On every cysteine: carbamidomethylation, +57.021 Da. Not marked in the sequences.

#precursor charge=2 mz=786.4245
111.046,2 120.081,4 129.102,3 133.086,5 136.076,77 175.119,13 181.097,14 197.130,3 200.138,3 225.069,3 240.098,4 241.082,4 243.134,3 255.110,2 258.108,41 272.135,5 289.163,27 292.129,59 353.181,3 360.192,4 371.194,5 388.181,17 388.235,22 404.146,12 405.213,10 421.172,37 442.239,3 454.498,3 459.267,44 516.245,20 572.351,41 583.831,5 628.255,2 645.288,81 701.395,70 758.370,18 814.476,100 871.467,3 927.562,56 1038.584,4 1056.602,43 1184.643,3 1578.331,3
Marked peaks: y1 (175.119), y2 (289.163), y3 (388.235), y4 (459.267), y5 (572.351), y6 (701.395), y7 (814.476), y8 (927.562), y9 (1056.602), b3 (388.181), b4 (516.245), b5 (645.288), b6 (758.370), b7 (871.467), y2-NH3 (272.135), y4-NH3 (442.239), y9-H2O (1038.584), y10-H2O^2 (583.831), b5-NH3 (628.255), a2 (197.130), a3 (360.192), internal QE-H2O (240.098), internal EI (243.134), internal QE (258.108), internal YQ (292.129), internal QEI-H2O (353.181), internal QEI (371.194), internal IYQ (405.213), internal YQE (421.172), immonium Y (136.076)
Sequences that fit:
1. (pyro)-QIYQEIIELAVNR	very high
Modifications: cyclisation to pyroglutamate on the N-terminus; Chemical formula: C71H114N18O22; Theoretical neutral mass: 1570.8355 Da; Intensity explained: 93%; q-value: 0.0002; Neutral mass: 1570.834 Da; Stretches of unproven order: Q1-Y3

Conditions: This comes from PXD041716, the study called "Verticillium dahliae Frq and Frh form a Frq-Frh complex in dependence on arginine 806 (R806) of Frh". The sample was obtained from Verticillium dahliae JR2. Sample conditions: strain: JR2; material: mycelium; medium: simulated xylem medium; time: 2 days; extract: GFP pull-down eluate. The protease here was trypsin. Measured on Q Exactive HF. Fragment m/z values are singly charged equivalents where a charge could be assigned, and as recorded otherwise.